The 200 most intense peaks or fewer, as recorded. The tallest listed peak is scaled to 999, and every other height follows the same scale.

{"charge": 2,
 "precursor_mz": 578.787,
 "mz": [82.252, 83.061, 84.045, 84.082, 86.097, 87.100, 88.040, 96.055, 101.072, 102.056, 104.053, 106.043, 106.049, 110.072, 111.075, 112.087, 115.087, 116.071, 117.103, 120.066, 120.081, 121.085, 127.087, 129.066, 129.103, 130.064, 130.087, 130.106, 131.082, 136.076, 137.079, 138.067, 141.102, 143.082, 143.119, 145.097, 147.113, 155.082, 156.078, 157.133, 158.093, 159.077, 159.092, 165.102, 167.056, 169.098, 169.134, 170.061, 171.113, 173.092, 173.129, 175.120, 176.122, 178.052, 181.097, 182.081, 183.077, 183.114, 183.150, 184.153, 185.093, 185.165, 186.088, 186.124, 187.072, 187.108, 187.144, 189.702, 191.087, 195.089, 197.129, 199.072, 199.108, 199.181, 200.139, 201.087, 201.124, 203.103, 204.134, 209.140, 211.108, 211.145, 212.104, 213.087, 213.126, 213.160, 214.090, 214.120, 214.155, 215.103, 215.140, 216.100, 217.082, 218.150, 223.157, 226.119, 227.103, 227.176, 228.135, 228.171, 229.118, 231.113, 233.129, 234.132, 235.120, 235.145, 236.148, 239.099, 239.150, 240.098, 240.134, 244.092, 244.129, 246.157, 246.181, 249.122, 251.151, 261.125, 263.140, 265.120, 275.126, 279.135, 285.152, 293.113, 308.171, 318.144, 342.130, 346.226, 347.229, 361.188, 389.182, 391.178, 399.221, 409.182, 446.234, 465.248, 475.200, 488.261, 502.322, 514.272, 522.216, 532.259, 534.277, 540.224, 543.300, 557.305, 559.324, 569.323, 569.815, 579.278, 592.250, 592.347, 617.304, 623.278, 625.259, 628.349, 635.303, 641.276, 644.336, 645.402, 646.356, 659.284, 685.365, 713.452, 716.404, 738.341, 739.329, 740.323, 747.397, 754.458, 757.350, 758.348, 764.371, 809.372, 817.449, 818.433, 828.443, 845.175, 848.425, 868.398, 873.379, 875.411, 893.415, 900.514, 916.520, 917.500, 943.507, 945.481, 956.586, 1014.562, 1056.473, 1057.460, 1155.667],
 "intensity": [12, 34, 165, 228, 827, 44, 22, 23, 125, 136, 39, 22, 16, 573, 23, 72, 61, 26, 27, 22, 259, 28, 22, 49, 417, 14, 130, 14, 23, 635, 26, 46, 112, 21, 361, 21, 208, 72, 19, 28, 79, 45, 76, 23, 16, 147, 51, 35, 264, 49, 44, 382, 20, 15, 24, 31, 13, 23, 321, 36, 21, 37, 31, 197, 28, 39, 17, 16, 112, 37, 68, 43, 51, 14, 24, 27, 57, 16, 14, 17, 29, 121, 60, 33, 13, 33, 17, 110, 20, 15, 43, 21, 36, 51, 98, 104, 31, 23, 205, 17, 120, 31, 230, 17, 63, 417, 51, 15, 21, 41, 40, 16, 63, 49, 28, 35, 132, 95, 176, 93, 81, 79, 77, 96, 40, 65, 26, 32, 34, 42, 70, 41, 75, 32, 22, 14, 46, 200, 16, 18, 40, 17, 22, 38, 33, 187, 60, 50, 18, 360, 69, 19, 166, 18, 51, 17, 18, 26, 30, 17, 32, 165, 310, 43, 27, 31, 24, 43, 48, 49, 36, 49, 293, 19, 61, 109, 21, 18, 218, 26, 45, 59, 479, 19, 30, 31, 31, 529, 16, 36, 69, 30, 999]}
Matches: {"AVIDVPSHSMT": 0.50, "anything else": 0.50}
Neutral mass: 1155.559 Da
Labelled peaks: L/I immonium 86.097; L/I immonium isotope 87.100; D immonium 88.040; y1-H2O 102.056; M immonium 104.053; H immonium 110.072; H immonium isotope 111.075; y1 120.066; a2 143.119; b2 171.113; b4 399.221; y4 475.200; y6-H2O 641.276; y6 659.284; y7 758.348; y8 873.379

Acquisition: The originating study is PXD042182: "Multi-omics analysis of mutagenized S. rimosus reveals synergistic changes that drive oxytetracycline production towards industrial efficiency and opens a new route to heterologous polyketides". Taxonomy: Streptomyces rimosus subsp. rimosus. The sample: material: cells. Proteins were proteolysed with trypsin. Note that the instrument was Q Exactive HF. Multiply charged fragments may be listed at their singly charged m/z, since the data were charge-deconvoluted.